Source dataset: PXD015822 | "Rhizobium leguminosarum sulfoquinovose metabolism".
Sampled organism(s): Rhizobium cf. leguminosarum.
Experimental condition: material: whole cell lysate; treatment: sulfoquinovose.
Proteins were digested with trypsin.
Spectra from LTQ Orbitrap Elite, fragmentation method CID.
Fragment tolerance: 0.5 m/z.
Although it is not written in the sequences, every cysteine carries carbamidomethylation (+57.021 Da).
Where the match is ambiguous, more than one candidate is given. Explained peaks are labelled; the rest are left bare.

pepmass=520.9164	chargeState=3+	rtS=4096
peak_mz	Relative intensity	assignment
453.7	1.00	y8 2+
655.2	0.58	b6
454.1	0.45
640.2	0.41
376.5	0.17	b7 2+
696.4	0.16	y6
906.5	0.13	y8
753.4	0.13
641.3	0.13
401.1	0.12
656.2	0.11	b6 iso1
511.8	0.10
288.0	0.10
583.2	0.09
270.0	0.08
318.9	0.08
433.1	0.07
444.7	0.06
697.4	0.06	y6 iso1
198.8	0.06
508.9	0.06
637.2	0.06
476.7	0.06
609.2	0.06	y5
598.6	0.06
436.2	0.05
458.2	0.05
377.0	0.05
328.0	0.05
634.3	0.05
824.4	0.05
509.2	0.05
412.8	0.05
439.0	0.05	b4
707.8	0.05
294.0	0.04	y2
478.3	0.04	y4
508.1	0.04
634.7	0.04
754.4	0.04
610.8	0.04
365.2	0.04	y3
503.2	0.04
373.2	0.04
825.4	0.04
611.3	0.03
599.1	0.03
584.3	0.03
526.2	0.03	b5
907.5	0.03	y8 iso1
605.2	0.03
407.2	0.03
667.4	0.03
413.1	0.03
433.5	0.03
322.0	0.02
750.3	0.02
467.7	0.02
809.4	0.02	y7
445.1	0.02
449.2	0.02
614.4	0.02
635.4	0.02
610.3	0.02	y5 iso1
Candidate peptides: {"HADDSEPLSMLAFK": "99%"}
Modified residues: none; Monoisotopic mass: 1559.7290 Da; Precursor error: -1.0 ppm; Stretches of unproven order: H1-D4, F13-K14